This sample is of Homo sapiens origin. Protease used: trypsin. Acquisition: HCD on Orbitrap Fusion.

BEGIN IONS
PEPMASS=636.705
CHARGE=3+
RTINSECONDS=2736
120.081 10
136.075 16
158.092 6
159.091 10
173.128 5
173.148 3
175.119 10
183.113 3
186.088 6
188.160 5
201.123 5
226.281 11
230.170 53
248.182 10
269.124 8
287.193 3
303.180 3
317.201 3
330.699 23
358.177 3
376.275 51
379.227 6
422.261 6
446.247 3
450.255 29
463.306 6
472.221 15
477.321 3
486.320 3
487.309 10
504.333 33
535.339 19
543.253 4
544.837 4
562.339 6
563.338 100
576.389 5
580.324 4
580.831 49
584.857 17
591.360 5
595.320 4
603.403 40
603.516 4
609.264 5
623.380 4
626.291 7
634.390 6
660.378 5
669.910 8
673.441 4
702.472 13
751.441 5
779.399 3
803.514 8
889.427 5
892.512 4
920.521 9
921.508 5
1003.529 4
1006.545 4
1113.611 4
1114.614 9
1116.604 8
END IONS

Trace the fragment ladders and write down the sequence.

The precursor ion at m/z 636.705 carries charge 3+, so its neutral mass is 1907.093 Da.

The y ladder begins at 19.018 (water plus a proton) and is read from the C-terminus:
y1 376.275: +357.257 = K(+229.16)
y2 504.333: +128.058 = Q
y3 603.403: +99.070 = V
y4 702.472: +99.069 = V
y5 803.514: +101.042 = T
Going from the last y ion to the whole peptide (MH+): 1104.59 = an open gap

With a proton (1.007) as the starting point, the b ladder from the N-terminus reads:
b1 287.193: +286.186 = G with the terminal +229.16
b2 450.255: +163.062 = Y
b3 563.338: +113.083 = L/I

From b 563.338, y 803.514 and the neutral mass: 542.26 = an open gap

Combined: (tmt)-GYL[gap 542.26]TVVQK(tmt). These steps give only the mass of each gap. L = Leu or Ile.

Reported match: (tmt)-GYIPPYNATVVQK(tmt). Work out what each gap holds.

PPYNA accounts for the 542.26 gap (calc. 542.249).
The whole peptide comes to 1907.092 Da, against 1907.093 measured.

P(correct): 99%
Fragment annotation: 136.075 = immonium Y, 158.092 = int. NA-CO, 173.128 = int. TV-CO, 183.113 = int. TV-H2O, 186.088 = int. NA, 201.123 = int. TV, 230.170 = tag ion, 287.193 = b1, 358.177 = int. PPY, 376.275 = y1, 422.261 = a2, 450.255 = b2, 472.221 = int. PPYN, 486.320 = y2-H2O, 487.309 = y2-NH3, 504.333 = y2, 535.339 = a3, 543.253 = int. PPYNA, 563.338 = b3, 603.403 = y3, 702.472 = y4, 803.514 = y5